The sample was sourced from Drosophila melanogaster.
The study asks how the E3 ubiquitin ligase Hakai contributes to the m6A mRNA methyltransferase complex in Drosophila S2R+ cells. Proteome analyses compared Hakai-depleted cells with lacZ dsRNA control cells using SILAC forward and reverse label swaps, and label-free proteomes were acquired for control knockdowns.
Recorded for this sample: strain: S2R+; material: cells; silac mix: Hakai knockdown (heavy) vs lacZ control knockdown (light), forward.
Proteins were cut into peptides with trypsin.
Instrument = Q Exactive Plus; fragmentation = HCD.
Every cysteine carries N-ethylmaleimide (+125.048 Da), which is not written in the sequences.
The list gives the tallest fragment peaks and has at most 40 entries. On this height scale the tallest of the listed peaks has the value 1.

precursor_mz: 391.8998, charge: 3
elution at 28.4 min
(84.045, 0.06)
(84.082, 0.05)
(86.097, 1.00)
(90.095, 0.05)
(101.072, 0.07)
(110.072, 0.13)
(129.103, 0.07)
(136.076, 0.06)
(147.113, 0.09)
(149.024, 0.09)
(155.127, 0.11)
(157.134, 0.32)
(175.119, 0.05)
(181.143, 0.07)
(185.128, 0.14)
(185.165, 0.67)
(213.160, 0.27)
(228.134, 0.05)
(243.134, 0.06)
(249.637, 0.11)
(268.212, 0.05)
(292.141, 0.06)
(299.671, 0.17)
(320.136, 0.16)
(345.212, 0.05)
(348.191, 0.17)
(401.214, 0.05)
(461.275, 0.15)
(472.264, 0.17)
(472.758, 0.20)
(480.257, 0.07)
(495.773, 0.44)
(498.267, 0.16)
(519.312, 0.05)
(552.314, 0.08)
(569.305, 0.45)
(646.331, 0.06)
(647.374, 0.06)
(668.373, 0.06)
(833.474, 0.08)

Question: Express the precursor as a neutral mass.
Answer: First m/z − 1.00728, then × 3: 1172.678 Da.

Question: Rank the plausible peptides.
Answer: LVQSVQNHIK[+8.0142]
Reliability: secure, 99%
Could also be: n/a

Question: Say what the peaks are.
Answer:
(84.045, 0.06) immonium Q-NH3
(84.082, 0.05) n/a
(86.097, 1.00) immonium L/I
(90.095, 0.05) n/a
(101.072, 0.07) immonium Q
(110.072, 0.13) immonium H
(129.103, 0.07) n/a
(136.076, 0.06) n/a
(147.113, 0.09) n/a
(149.024, 0.09) n/a
(155.127, 0.11) y1+
(157.134, 0.32) n/a
(175.119, 0.05) n/a
(181.143, 0.07) n/a
(185.128, 0.14) n/a
(185.165, 0.67) a2+
(213.160, 0.27) b2+
(228.134, 0.05) internal VQ
(243.134, 0.06) n/a
(249.637, 0.11) n/a
(268.212, 0.05) y2+
(292.141, 0.06) n/a
(299.671, 0.17) n/a
(320.136, 0.16) n/a
(345.212, 0.05) n/a
(348.191, 0.17) n/a
(401.214, 0.05) n/a
(461.275, 0.15) n/a
(472.264, 0.17) y8-H2O++
(472.758, 0.20) y8-NH3++
(480.257, 0.07) n/a
(495.773, 0.44) n/a
(498.267, 0.16) n/a
(519.312, 0.05) y4+
(552.314, 0.08) n/a
(569.305, 0.45) n/a
(646.331, 0.06) n/a
(647.374, 0.06) y5+
(668.373, 0.06) n/a
(833.474, 0.08) y7+

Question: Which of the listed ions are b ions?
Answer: b2.

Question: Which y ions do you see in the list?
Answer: y1, y2, y4, y5 and y7.

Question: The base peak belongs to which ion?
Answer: Ion immonium L/I is the peak at m/z 86.097: the immonium ion of leucine or isoleucine.